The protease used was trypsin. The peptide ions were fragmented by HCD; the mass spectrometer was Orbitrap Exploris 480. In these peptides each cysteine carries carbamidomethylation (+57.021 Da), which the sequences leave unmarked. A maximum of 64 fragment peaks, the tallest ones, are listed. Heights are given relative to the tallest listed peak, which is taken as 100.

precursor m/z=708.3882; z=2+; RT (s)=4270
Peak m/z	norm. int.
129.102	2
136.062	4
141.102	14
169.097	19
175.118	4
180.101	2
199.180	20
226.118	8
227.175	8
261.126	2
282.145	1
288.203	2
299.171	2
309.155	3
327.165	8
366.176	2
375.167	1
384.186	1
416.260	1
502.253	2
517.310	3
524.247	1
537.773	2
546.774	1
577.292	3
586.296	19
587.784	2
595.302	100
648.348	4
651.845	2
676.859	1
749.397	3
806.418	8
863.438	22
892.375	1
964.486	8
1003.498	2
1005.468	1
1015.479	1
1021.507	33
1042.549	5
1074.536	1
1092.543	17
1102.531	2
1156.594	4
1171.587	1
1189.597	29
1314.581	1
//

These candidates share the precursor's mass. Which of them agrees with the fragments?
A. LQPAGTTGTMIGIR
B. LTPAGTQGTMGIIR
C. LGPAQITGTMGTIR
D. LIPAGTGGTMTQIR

Answer: D
How many b and y ions does each candidate match? 3 for A, 4 for B, 3 for C and 16 for D.

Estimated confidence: 99%
Ion assignments:
internal PA-CO: 141.102
internal PA: 169.097
y1: 175.118
a2: 199.180
internal PAG: 226.118
b2: 227.175
y2: 288.203
internal PAGT: 327.165
internal PAGTG: 384.186
y3: 416.260
y10-H2O++: 502.253
y4: 517.310
y11-H2O++: 537.773
y11++: 546.774
y12-H2O++: 586.296
y12++: 595.302
y5: 648.348
y13++: 651.845
y6: 749.397
y7: 806.418
y8: 863.438
y9: 964.486
y10-H2O: 1003.498
y10: 1021.507
y11-H2O: 1074.536
y11: 1092.543
y12-H2O: 1171.587
y12: 1189.597